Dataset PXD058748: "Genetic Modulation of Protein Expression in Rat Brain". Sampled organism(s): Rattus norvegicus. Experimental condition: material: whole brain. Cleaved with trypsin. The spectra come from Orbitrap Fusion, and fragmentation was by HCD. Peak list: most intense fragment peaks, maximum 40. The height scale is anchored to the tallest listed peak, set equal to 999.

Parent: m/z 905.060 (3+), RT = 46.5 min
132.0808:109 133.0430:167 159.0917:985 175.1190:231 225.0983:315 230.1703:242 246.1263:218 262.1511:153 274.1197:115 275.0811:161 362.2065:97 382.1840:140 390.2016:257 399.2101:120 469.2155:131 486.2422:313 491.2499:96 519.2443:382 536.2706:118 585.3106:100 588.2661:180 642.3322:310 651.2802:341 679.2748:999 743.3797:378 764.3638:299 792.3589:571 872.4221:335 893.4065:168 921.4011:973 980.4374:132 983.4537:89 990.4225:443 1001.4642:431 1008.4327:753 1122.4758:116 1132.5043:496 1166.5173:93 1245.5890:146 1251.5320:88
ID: [TMT6plex]-C[Carbamidomethyl]EC[Carbamidomethyl]IESWGGC[Carbamidomethyl]IMEETGVSHSR
Probability correct: 99%
Modifications: a TMT 6/10/11-plex tag on the N-terminus, carbamidomethylation on C1, carbamidomethylation on C3 and carbamidomethylation on C10; Formula: C107[13C]4H174N31[15N]O39S4; Calculated monoisotopic mass: 2712.1603 Da; Explained intensity: 95%; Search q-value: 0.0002; Neutral mass: 2712.158 Da; Order not shown by the fragments: W7-G8, G9-C10
Peaks accounted for: 679.2748: b3; 159.0917: Imm-W; 921.4011: b5; 1008.4327: b6; 792.3589: b4; 1132.5043: y10; 990.4225: b6-H2O; 1001.4642: y9; 519.2443: b2; 743.3797: y7; 651.2802: a3; 872.4221: y8; 225.0983: internal SH; 486.2422: y4; 642.3322: y6; 764.3638: a4; 390.2016: b1; 230.1703: tag ion; 175.1190: y1; 246.1263: internal C[Carbamidomethyl]I-CO; 893.4065: a5; 133.0430: Imm-C(cam); 275.0811: internal GGC[Carbamidomethyl]; 262.1511: y2; 1245.5890: y11; 382.1840: y3-NH3; 980.4374: a6; 469.2155: y4-NH3; 399.2101: y3; 274.1197: internal C[Carbamidomethyl]I; 585.3106: y5; 362.2065: a1; 491.2499: a2; 983.4537: y9-H2O; 1251.5320: b8